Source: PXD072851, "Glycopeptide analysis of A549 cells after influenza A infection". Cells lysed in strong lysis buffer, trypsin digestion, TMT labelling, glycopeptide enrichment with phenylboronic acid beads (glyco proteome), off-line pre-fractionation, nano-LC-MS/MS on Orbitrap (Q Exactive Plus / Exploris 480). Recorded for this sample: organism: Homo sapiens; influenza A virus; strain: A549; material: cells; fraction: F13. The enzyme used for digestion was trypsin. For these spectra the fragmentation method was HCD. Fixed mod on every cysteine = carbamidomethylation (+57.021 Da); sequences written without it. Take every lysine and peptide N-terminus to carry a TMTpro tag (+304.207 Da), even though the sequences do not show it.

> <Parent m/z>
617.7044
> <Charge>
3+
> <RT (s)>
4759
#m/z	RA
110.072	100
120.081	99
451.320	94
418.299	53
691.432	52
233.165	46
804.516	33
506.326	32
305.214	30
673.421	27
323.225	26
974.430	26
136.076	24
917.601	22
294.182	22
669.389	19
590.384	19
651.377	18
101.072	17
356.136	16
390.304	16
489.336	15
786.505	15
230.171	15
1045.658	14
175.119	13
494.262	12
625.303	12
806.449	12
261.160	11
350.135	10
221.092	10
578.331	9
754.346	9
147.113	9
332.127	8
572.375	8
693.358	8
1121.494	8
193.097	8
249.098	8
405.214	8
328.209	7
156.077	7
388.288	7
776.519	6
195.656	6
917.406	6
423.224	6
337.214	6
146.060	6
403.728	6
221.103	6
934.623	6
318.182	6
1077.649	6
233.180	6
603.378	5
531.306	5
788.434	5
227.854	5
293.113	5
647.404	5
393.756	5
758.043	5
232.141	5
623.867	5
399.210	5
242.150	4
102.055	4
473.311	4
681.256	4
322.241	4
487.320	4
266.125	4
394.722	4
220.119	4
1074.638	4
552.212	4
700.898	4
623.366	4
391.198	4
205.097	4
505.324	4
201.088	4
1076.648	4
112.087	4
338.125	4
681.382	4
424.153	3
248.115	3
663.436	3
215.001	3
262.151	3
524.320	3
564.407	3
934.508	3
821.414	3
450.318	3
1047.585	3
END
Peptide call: LSSLVIQM(ox)AHK
Reliability: low
Alternatives: LSSVLIQM(ox)AHK, very low
The peaks leave doubt about the order of one residue pair.
Observed mass: 1850.091 Da
Explained peaks for the leading candidate: imm Q (101.072), imm H (110.072), cleaved tag (305.214), a1 (390.304), y4 2+ (403.728), b1 (418.299), y1 (451.320), b2-H2O (487.320), b10 2+ (700.898), a5 (776.519), b5-H2O (786.505), b5 (804.516), y4 (806.449), b6 (917.601), y5 (934.508), b7 (1045.658), y6 (1047.585)